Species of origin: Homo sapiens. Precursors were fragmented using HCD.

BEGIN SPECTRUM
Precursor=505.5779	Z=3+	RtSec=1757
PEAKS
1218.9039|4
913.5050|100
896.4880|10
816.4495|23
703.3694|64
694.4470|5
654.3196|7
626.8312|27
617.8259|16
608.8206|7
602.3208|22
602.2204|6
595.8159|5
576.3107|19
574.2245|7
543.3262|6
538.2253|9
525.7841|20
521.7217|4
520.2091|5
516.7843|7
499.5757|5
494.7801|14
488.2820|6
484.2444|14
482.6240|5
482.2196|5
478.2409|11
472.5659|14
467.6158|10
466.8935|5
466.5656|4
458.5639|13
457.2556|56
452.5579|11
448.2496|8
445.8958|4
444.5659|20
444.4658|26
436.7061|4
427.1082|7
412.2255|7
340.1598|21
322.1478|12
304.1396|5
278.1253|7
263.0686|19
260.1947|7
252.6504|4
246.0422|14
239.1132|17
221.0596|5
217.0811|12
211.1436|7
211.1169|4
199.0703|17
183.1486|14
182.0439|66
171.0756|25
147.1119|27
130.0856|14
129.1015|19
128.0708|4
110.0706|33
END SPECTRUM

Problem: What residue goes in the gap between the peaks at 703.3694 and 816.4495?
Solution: The spacing of 113.0801 matches leucine or isoleucine (L/I), whose residue mass is 113.0841.

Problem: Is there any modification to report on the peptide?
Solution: Yes - oxidation on M2.

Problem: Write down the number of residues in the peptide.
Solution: Residues: 13.

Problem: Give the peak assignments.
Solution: imm. H (110.0706), y1-H2O (129.1015), y1-NH3 (130.0856), y1 (147.1119), int. PL-CO (183.1486), b2-CH4SO (199.0703), int. TH-CO (211.1169), int. PL (211.1436), int. TH (239.1132), y2 (260.1947), b2 (263.0686), int. TTH-H2O (322.1478), int. TTH (340.1598), y8-H2O²⁺ (448.2496), y8²⁺ (457.2556), parent-CH4SO³⁺ (484.2444), y4 (488.2820), parent-H2O³⁺ (499.5757), y9-H2O²⁺ (516.7843), y9²⁺ (525.7841), b5-CH4SO (538.2253), a5 (574.2245), y10²⁺ (576.3107), b5 (602.2204), y5 (602.3208), y11-H2O²⁺ (617.8259), y11²⁺ (626.8312), int. PLTNNN (654.3196), y6 (703.3694), y7 (816.4495), y8-NH3 (896.4880), y8 (913.5050)

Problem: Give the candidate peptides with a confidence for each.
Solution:
1) DM[Oxidation]TTHPLTNNNIK, 0.99